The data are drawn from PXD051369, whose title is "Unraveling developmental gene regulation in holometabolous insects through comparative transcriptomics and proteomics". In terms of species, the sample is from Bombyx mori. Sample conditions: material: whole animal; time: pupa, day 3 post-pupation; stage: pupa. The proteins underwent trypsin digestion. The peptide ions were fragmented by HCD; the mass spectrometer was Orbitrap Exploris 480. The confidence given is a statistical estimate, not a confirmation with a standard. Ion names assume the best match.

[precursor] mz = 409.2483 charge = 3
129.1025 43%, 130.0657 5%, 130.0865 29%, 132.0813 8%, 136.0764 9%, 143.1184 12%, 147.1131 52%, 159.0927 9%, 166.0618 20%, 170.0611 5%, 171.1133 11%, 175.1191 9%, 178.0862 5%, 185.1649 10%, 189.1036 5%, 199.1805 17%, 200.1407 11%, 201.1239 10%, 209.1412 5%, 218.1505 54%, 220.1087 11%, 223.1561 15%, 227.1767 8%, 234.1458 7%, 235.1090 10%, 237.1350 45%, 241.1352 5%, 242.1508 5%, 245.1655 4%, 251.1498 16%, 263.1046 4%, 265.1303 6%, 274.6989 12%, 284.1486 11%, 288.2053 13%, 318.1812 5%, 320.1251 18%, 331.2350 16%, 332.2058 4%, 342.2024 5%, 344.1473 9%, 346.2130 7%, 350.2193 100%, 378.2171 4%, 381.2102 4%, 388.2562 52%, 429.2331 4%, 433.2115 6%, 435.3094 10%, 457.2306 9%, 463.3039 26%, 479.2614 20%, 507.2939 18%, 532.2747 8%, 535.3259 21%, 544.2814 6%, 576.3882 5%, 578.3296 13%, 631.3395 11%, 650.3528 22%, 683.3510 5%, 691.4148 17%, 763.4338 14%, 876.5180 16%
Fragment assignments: 129.1025 is y1-H2O; 130.0865 is y1-NH3; 143.1184 is int(GL-CO); 147.1131 is y1; 171.1133 is int(GL); 185.1649 is a2; 199.1805 is int(II-CO); 200.1407 is y2-H2O; 201.1239 is y2-NH3; 209.1412 is int(VH-CO); 218.1505 is y2; 223.1561 is int(HI-CO); 227.1767 is int(II); 235.1090 is int(DF-CO); 237.1350 is int(VH); 242.1508 is int(GLA); 251.1498 is int(HI); 263.1046 is int(DF); 318.1812 is int(FGL); 320.1251 is int(DFG); 331.2350 is y3; 332.2058 is b3-H2O; 342.2024 is int(IID); 346.2130 is b6^2; 350.2193 is b3; 388.2562 is y4; 433.2115 is int(IDFG); 435.3094 is a4; 463.3039 is b4; 479.2614 is int(HIID); 507.2939 is y9^2; 535.3259 is y5; 576.3882 is b5; 650.3528 is y6; 691.4148 is b6; 763.4338 is y7; 876.5180 is y8
Sequence: IVHIIDFGLAK (prob. 99%)
Modified residues: none; Molecular formula: C59H96N14O14; Monoisotopic mass: 1224.7230 Da; Error: +0.0 ppm; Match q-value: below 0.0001